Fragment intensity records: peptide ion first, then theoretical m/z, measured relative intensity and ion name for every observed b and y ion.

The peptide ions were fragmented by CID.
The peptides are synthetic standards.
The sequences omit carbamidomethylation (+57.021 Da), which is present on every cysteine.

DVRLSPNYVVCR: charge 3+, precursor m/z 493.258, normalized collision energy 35
[434.2180,100] = y3+;[522.7773,61] = b9++
[473.2431,55] = b8++;[533.2864,40] = y4+
[454.2263,25] = y7++;[484.2878,22] = b4+
[391.7114,18] = b7++;[572.3115,17] = b10++
[335.1496,16] = y2+;[571.3198,15] = b5+
[945.4789,15] = b8+;[348.6785,14] = y5++
[696.3497,13] = y5+;[782.4155,13] = b7+
[267.1469,10] = y4++;[217.6126,9] = y3++
[632.3350,5] = y10++;[371.2037,4] = b3+
[175.1190,3] = y1+;[810.3927,3] = y6+
[215.1026,2] = b2+;[1044.5472,2] = b9+
[652.3268,1] = b11++

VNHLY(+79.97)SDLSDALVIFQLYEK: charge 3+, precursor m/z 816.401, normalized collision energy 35
[1004.9926,100] = b17++;[754.3451,84] = b13++
[704.8109,59] = b12++;[1151.0455,59] = b19++
[827.4298,52] = y6+;[1086.5243,50] = b18++
[940.5139,45] = y7+;[948.4506,45] = b16++
[439.2187,40] = y3+;[648.2688,25] = b11++
[1039.5823,25] = y8+;[680.3614,22] = y5+
[552.3028,21] = y4+;[1152.6664,20] = y9+
[884.4213,18] = b15++;[794.3233,12] = b6+
[612.7502,8] = b10++;[276.1554,6] = y2+
[669.8688,5] = y11++;[909.3502,5] = b7+
[1022.4343,5] = b8+;[1295.5304,5] = b11+
[769.9269,4] = y13++;[1408.6144,4] = b12+
[555.2368,3] = b9++;[707.2913,3] = b5+
[870.9564,3] = y15++;[511.7208,2] = b8++
[520.2947,2] = y8++;[576.8368,2] = y9++
[810.8871,2] = b14++;[1109.4663,2] = b9+
[1224.4933,2] = b10+;[1507.6829,2] = b13+
[1049.0132,1] = y17++;[1117.5427,1] = y18++
[1223.7035,1] = y10+

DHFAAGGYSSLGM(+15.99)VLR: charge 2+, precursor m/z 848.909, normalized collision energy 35
[1155.5826,100] = y11+;[791.4444,76] = y7+
[1226.6198,67] = y12+;[542.2358,64] = b5+
[1297.6569,54] = y13+;[878.4764,49] = y8+
[400.1616,47] = b3+;[471.1987,44] = b4+
[819.3420,40] = b8+;[1098.5612,40] = y10+
[1444.7253,40] = y14+;[591.3283,26] = y5+
[1041.5398,24] = y9+;[599.2573,23] = b6+
[253.0931,19] = b2+;[656.2787,17] = b7+
[1106.4901,15] = b11+;[906.3741,14] = b9+
[1163.5116,13] = b12+;[1522.6995,13] = b15+
[722.8663,12] = y14++;[704.4124,11] = y6+
[705.3113,11] = b14++;[453.6907,7] = b9++
[1310.5470,7] = b13+;[387.2714,6] = y3+
[534.3068,6] = y4+;[993.4061,6] = b10+
[1409.6155,6] = b14+;[288.2030,4] = y2+
[497.2067,3] = b10++;[553.7487,2] = b11++
[582.2595,2] = b12++;[613.8135,2] = y12++
[410.1747,1] = b8++;[549.7842,1] = y10++
[649.3321,1] = y13++;[761.8534,1] = b15++

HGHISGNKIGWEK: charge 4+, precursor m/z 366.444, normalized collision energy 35
[509.7694,100] = y9++;[519.2562,82] = y4+
[315.5069,51] = b9+++;[332.1466,51] = b3+
[439.5547,45] = b12+++;[416.2146,39] = b8++
[466.2534,30] = y8++;[316.6738,29] = y5++
[266.6350,26] = b5++;[377.8767,26] = y10+++
[501.2674,22] = b10++;[195.0876,13] = b2+
[352.1672,13] = b7++;[166.5769,10] = b3++
[566.3115,10] = y10++;[632.3402,10] = y5+
[147.1128,8] = y1+;[223.1190,8] = b4++
[442.5702,8] = y12+++;[462.2347,8] = y3+
[472.7567,7] = b9++;[594.3071,7] = b11++
[703.3270,7] = b7+;[295.1457,5] = b6++
[276.1554,4] = y2+;[334.5140,4] = b10+++
[396.5405,4] = b11+++;[437.7427,4] = y7++
[277.8122,2] = b8+++;[380.7213,2] = y6++
[532.2626,2] = b5+;[260.1317,1] = y4++
[340.1821,1] = y9+++;[589.2841,1] = b6+
[760.4352,1] = y6+

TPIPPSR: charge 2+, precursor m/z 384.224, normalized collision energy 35
[456.2565,100] = y4+;[312.1918,48] = b3+
[285.1739,28] = y5++;[333.7003,19] = y6++
[569.3406,19] = y5+;[228.6319,12] = y4++
[199.1077,11] = b2+;[359.2037,11] = y3+
[175.1190,2] = y1+;[506.2973,2] = b5+

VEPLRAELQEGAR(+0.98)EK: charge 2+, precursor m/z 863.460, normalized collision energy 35
[749.4046,100] = y13++;[1165.6212,50] = b10+
[795.4359,30] = b7+;[1036.5786,29] = b9+
[1293.6797,29] = b12+;[276.1554,27] = y2+
[908.5200,19] = b8+;[561.2991,15] = y5+
[647.3435,14] = b12++;[931.4843,12] = y8+
[1222.6426,10] = b11+;[1450.7649,10] = b13+
[595.3562,9] = b5+;[611.8250,6] = b11++
[818.4003,6] = y7+;[1131.5641,6] = y10+
[690.3417,5] = y6+;[1579.8075,5] = b14+
[433.2405,4] = y3+;[518.7929,3] = b9++
[666.3933,3] = b6+;[790.4073,3] = b14++
[813.9259,3] = y14++;[504.2776,2] = y4+
[1497.8020,2] = y13+;[398.2216,1] = b7++
[583.3142,1] = b10++;[725.8860,1] = b13++
[1060.5270,1] = y9+

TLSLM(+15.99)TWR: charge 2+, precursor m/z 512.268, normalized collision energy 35
[809.3975,100] = y6+;[215.1390,22] = b2+
[405.2024,13] = y6++;[609.2814,11] = y4+
[462.2459,9] = y3+;[722.3654,9] = y5+
[361.1983,4] = y2+;[302.1711,3] = b3+
[175.1190,1] = y1+;[562.2905,1] = b5+
[663.3382,1] = b6+;[849.4175,1] = b7+

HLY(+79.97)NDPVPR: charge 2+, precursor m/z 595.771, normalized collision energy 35
[468.2929,100] = y4+;[723.2498,82] = b5+
[583.3198,16] = y5+;[919.3710,11] = b7+
[272.1717,10] = y2+;[940.3924,9] = y7+
[349.1850,7] = y6++;[494.1799,6] = b3+
[1016.4237,6] = b8+;[251.1503,5] = b2+
[508.7155,5] = b8++;[175.1190,4] = y1+
[470.6999,4] = y7++;[527.2419,4] = y8++
[460.1891,3] = b7++;[1053.4764,3] = y8+
[234.6501,2] = y4++;[608.2228,2] = b4+
[697.3628,2] = y6+;[820.3026,2] = b6+
[292.1635,1] = y5++;[362.1285,1] = b5++
[410.6549,1] = b6++